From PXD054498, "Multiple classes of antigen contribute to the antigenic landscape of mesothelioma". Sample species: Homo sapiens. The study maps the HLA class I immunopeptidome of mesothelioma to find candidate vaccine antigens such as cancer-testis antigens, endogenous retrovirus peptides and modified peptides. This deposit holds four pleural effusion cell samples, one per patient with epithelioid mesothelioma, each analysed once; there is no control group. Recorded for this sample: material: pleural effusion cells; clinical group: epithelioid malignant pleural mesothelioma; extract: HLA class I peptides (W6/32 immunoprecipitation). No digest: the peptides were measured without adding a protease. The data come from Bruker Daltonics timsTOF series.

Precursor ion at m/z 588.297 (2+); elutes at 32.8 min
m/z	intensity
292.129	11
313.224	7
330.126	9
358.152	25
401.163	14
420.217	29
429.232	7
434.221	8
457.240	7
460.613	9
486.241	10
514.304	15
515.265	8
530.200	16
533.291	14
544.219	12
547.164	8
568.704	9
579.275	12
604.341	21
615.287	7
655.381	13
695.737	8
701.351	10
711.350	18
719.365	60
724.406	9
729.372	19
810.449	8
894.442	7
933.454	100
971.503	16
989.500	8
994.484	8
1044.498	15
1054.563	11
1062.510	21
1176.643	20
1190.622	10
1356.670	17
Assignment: IEDVDALKSW [99%]
Molecular formula: C53H82N12O18 | Share of listed intensity explained: 62% | Cleavages seen: 9 of 9 | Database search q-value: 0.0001 | Source protein: RNA-binding protein 27 (RBM27, Q9P2N5) | Position in protein: 3-12 | Precursor neutral mass: 1174.579 Da | Order not shown by the fragments: none
Identified fragments: 292.129 (y2) | 313.224 (int. ALK) | 330.126 (int. DVD) | 358.152 (b3) | 401.163 (int. DVDA) | 420.217 (y3) | 429.232 (a4) | 434.221 (b8-NH3²⁺) | 457.240 (b4) | 486.241 (b9²⁺) | 533.291 (y4) | 579.275 (precursor-H2O²⁺) | 604.341 (y5) | 701.351 (y6-H2O) | 719.365 (y6) | 933.454 (y8) | 971.503 (b9) | 1044.498 (y9-H2O) | 1062.510 (y9)